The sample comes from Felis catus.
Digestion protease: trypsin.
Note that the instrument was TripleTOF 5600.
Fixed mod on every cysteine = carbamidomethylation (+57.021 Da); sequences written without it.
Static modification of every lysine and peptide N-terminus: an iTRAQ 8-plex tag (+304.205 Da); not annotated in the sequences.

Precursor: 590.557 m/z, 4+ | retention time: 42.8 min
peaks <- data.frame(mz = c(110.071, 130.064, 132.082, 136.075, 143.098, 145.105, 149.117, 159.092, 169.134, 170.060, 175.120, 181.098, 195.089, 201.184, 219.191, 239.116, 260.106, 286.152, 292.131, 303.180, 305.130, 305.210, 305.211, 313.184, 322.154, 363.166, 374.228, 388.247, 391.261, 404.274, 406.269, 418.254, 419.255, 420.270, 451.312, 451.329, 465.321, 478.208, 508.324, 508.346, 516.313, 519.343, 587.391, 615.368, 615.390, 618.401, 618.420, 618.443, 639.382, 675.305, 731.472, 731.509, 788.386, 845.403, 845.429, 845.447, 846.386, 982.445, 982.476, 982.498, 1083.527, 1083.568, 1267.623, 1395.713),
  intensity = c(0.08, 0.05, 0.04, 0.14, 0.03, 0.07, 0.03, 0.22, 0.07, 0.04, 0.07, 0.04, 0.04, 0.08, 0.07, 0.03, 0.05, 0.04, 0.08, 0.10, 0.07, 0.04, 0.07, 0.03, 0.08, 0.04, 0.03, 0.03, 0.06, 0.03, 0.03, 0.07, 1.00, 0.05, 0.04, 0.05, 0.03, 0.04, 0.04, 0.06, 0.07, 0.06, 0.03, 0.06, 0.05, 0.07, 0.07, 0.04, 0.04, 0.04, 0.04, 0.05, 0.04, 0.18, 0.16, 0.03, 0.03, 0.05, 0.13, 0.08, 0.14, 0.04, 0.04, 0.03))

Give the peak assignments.
175.120 = y1, 303.180 = y2, 675.305 = y5, 788.386 = y6, 845.403 = y7, 982.476 = y8, 1083.527 = y9, 1267.623 = y11, 1395.713 = y12, 419.255 = b1, 516.313 = b2, 615.368 = b3, 286.152 = y2-NH3, 391.261 = a1, 587.391 = a3, 195.089 = HG internal, 239.116 = TH internal, 292.131 = YQ internal, 363.166 = YQA internal, 478.208 = WYQ internal, 110.071 = immonium H, 136.075 = immonium Y, 159.092 = immonium W, 305.211 = tag ion

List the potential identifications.
  NPVWYQALTHGLNEEQR, 0.99